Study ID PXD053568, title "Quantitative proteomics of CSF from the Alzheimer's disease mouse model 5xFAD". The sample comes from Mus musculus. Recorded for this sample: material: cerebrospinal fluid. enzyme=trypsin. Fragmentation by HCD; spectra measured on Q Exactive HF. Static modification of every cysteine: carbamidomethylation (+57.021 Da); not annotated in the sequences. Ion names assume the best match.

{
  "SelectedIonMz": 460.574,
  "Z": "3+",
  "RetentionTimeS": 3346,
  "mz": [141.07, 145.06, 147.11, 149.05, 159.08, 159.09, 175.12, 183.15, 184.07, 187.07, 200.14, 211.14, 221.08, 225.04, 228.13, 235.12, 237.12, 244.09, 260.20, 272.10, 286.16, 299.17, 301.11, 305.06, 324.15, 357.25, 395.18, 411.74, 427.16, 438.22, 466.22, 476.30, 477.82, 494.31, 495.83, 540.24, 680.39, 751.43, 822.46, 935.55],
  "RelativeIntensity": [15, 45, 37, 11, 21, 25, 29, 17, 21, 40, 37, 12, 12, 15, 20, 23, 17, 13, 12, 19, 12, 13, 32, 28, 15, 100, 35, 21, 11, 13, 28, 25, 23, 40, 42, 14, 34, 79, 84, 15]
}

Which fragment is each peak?
b2 145.06
y1 147.11
internal-GE-CO 159.08
Imm-W 159.09
internal-PI-CO 183.15
b3-H2O 184.07
internal-GE 187.07
internal-NL-CO 200.14
internal-PI 211.14
internal-NL 228.13
internal-HP 235.12
internal-EN 244.09
y2 260.20
internal-NLA 299.17
internal-GEN 301.11
internal-WH 324.15
y3 357.25
internal-AWH 395.18
y7^2 411.74
b5-H2O 427.16
internal-AAWH 466.22
y4-H2O 476.30
y4 494.31
b6-H2O 540.24
y5 680.39
y6 751.43
y7 822.46
y8 935.55

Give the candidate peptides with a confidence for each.
GSGENLAAWHPIK
How sure: confident, 99%

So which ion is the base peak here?
You are looking at y3 at m/z 357.25, which corresponds to the last 3 residues (PIK), charge 1+.

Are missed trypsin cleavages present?
No.

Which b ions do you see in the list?
b2.

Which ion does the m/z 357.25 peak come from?
You are looking at y3 at m/z 357.25, which corresponds to the last 3 residues (PIK), charge 1+.